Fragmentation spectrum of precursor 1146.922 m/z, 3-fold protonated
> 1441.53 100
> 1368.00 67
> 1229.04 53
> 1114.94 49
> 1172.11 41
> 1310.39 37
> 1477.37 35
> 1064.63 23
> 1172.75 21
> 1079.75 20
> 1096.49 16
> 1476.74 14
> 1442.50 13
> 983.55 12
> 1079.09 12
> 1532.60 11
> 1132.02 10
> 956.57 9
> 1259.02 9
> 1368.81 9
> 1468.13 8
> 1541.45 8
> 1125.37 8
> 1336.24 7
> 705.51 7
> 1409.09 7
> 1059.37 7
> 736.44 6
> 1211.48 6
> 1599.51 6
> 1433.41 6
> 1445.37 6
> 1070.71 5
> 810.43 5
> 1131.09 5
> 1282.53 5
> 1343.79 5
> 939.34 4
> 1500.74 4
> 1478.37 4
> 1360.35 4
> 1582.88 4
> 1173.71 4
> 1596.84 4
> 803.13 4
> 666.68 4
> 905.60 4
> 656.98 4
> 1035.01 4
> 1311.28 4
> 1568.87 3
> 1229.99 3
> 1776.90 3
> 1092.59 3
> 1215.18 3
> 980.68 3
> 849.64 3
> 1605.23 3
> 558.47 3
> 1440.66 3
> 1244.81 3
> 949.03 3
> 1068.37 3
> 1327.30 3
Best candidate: VMQQAFDYLDAPILTIAGKDVPM(ox)PYAANLEK (90%)
Elemental formula: C156H244N36O47S2 | Theoretical neutral mass: 3437.7251 Da | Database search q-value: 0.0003 | Neutral mass: 3437.744 Da
Marked peaks:
- 558.47: b5
- 705.51: b6
- 810.43: y15^2
- 905.60: y8
- 983.55: b8
- 1064.63: y29-18^3 or y29-17^3
- 1079.09: y20^2
- 1096.49: b9 or b20^2
- 1114.94: y21^2
- 1172.11: y22^2
- 1211.48: b10
- 1229.04: y23^2
- 1259.02: b23-18^2
- 1282.53: b11
- 1310.39: y24^2
- 1368.00: y25^2
- 1433.41: b26^2
- 1441.53: y26^2
- 1476.74: y27^2
- 1605.23: y29^2

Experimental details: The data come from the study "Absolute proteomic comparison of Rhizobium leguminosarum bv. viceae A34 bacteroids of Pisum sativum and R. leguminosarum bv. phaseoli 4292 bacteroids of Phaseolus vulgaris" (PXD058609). Protease used: trypsin. For these measurements the instrument was LTQ Orbitrap and fragmentation was done by CID. Low-resolution MS/MS; allow 0.5 m/z on fragment masses.